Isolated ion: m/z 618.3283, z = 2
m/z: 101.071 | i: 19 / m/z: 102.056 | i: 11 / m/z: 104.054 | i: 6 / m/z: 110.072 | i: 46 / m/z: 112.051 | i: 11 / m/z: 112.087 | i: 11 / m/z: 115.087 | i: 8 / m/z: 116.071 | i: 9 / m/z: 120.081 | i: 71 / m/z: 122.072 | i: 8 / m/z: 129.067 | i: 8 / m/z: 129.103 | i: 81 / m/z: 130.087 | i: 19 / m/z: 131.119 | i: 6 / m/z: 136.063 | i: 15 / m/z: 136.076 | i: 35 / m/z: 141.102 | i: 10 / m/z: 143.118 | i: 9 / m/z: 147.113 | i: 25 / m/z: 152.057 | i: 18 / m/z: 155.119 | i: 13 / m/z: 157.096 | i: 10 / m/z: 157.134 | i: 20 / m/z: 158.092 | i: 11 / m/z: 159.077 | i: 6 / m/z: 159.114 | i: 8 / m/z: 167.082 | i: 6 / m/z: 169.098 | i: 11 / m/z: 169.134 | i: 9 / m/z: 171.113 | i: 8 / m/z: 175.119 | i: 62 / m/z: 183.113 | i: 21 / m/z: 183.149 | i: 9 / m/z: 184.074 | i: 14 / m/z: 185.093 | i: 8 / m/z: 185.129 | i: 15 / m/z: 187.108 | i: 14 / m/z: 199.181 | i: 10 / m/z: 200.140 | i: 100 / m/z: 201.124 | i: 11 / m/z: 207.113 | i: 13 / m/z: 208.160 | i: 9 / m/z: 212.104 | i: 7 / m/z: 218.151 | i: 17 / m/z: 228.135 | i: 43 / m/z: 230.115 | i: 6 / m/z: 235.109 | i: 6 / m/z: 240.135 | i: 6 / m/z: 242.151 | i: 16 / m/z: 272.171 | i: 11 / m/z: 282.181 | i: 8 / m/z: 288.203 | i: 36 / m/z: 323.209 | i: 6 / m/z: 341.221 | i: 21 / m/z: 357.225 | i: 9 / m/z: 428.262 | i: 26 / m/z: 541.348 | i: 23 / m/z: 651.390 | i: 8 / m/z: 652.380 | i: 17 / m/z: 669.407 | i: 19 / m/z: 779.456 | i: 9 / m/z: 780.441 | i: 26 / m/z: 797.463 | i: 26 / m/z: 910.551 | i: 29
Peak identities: [(175.119, "y1"), (288.203, "y2"), (228.135, "b2"), (341.221, "b3"), (158.092, "y1-NH3"), (357.225, "y3-H3PO4"), (428.262, "y4-H3PO4"), (541.348, "y5-H3PO4"), (669.407, "y6-H3PO4"), (797.463, "y7-H3PO4"), (910.551, "y8-H3PO4"), (323.209, "b3-H2O"), (200.140, "a2"), (101.071, "Q immonium"), (112.087, "R-NH3 immonium")]
Assignment: NLLQQLAS[Phospho]LR - firm
Modified residues: phosphorylation on S8 | Theoretical neutral mass: 1234.6435 Da | Explained intensity: 37% | Bond coverage: 4 of 9 | Observed mass: 1234.642 Da

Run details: Derived from Neurospora crassa. Recorded for this sample: strain: FGSC 2489; genotype: wild type; medium: Vogel's salts, pre-grown on 2% sucrose; treatment: cellobiose; dose: 0.5%; time: 2 minute; extract: IMAC phosphopeptide enrichment. Measurements were performed with Q Exactive as the instrument.